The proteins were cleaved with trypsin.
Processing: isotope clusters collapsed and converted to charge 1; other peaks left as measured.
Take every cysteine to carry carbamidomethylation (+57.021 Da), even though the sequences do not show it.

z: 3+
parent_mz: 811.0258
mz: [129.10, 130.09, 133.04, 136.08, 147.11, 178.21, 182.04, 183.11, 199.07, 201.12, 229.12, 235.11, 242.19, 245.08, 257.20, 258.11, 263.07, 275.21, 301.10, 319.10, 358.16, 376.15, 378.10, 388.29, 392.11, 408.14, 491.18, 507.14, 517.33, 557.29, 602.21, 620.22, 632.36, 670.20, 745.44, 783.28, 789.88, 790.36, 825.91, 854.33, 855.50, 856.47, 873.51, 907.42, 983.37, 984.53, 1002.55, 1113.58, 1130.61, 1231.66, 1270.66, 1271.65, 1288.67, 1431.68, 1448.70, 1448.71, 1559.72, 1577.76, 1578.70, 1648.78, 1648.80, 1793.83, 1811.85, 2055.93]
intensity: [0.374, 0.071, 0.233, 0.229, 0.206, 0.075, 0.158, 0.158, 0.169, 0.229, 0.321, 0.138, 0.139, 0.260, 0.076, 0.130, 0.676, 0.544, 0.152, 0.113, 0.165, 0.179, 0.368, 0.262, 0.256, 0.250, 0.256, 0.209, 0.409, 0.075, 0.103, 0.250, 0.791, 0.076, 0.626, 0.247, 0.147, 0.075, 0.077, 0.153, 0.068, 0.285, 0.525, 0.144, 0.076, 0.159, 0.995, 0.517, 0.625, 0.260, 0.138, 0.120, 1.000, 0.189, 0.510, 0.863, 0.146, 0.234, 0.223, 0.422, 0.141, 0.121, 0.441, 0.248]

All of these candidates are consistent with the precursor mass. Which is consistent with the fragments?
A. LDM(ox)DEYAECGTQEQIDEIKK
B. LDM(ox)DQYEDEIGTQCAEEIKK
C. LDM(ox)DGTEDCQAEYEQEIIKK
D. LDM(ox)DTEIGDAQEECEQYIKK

Chosen: A (LDM(ox)DEYAECGTQEQIDEIKK). b and y ions with a match: 23 for A, 8 for B, 7 for C and 7 for D.

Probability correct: 0.99
Labelled peaks: 147.11 (y1+); 275.21 (y2+); 388.29 (y3+); 517.33 (y4+); 632.36 (y5+); 745.44 (y6+); 873.51 (y7+); 1002.55 (y8+); 1130.61 (y9+); 1231.66 (y10+); 1288.67 (y11+); 1448.71 (y12+); 1577.76 (y13+); 1648.78 (y14+); 1811.85 (y15+); 2055.93 (y17+); 229.12 (b2+); 376.15 (b3+); 491.18 (b4+); 620.22 (b5+); 783.28 (b6+); 854.33 (b7+); 983.37 (b8+); 129.10 (y1-H2O+); 130.09 (y1-NH3+); 257.20 (y2-H2O+); 855.50 (y7-H2O+); 856.47 (y7-NH3+); 984.53 (y8-H2O+); 1113.58 (y9-NH3+); 557.29 (y9-NH3++); 1270.66 (y11-H2O+); 1271.65 (y11-NH3+); 1431.68 (y12-NH3+); 1559.72 (y13-H2O+); 1793.83 (y15-H2O+); 602.21 (b5-H2O+); 201.12 (a2+); 235.11 (internal YA); 242.19 (internal IK); 245.08 (internal DE); 258.11 (internal QE); 263.07 (internal DM(ox)); 358.16 (internal IDE); 378.10 (internal DM(ox)D); 392.11 (internal M(ox)DE); 408.14 (internal DEY); 507.14 (internal DM(ox)DE); 133.04 (C(cam) immonium); 136.08 (Y immonium)